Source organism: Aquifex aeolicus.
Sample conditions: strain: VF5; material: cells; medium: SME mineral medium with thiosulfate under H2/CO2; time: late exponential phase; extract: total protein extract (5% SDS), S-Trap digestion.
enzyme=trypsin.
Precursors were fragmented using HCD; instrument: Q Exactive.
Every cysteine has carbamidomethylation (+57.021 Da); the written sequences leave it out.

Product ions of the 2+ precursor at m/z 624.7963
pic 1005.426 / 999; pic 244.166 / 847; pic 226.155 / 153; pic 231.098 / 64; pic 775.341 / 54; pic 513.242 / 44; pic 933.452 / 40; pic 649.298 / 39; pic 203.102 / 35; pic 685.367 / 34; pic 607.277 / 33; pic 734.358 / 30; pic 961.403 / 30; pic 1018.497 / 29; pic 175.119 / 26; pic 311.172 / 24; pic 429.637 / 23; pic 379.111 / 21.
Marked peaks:
1005.43,b9
244.17,y2
226.16,y2-H2O
231.10,b2
649.30,b5
203.10,a2
1018.50,y9
Assignment: TEFDRPGSDPK
Estimated probability: 70%
Observed mass: 1247.578 Da